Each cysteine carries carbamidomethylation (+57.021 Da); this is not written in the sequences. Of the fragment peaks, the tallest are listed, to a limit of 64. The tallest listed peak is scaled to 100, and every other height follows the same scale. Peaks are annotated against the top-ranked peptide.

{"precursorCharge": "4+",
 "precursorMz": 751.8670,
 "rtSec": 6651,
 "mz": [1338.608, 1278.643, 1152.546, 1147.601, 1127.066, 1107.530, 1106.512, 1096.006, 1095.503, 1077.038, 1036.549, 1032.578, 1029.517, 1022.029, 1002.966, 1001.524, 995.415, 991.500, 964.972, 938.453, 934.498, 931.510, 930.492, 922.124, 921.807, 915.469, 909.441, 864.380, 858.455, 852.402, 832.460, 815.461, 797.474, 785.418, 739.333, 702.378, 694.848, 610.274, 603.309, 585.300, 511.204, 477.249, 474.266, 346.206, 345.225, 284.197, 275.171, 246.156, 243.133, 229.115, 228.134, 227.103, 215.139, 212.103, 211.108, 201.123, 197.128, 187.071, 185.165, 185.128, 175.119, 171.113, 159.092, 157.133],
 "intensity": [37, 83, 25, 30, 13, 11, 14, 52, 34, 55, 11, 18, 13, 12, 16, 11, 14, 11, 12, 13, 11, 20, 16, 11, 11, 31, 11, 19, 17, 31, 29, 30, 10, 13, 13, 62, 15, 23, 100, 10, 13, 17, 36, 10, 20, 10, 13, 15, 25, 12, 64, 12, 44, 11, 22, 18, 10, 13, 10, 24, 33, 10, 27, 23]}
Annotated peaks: y1 +R (175.119), y2 +A (246.156), y3 +V (345.225), y4 +E (474.266), y5 +E (603.309), y6 +V (702.378), y7 +L (815.461), y8 +D (930.492), y9 +A (1001.524), y19²⁺ (1077.038), b2 +LE (243.133), b8 (852.402), b16²⁺ (909.441), b20²⁺ (1095.503), y5-H2O (585.300), a2 (215.139), imm. W (159.092), b20²⁺+i (1096.006)
Top candidate: LEGNMAHVPSWRPDVQGEADLVEEVAR
Confidence: 90%
Error: -4.0 ppm | Matched intensity: 42% | Protein: Phenylalanine--tRNA ligase beta subunit (pheT, Q5LMS3) | Protein positions: 440-466 | Taxon: Ruegeria pomeroyi | Measured neutral mass: 3003.439 Da | Order not fixed by the main ion series: L1-E2, G3-V8, P9-Q16, G17-E18

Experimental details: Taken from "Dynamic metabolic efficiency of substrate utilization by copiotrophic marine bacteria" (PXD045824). Species listed for the study: Alteromonas macleodii and Ruegeria pomeroyi DSS-3. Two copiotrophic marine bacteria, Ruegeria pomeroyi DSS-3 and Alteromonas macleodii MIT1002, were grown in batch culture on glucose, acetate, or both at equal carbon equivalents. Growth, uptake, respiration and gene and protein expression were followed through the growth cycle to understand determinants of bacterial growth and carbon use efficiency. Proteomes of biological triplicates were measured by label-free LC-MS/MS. Conditions of this sample: strain: DSS-3; material: cells; medium: glucose + acetate. Digestion was done with trypsin. MS instrument: Orbitrap Fusion.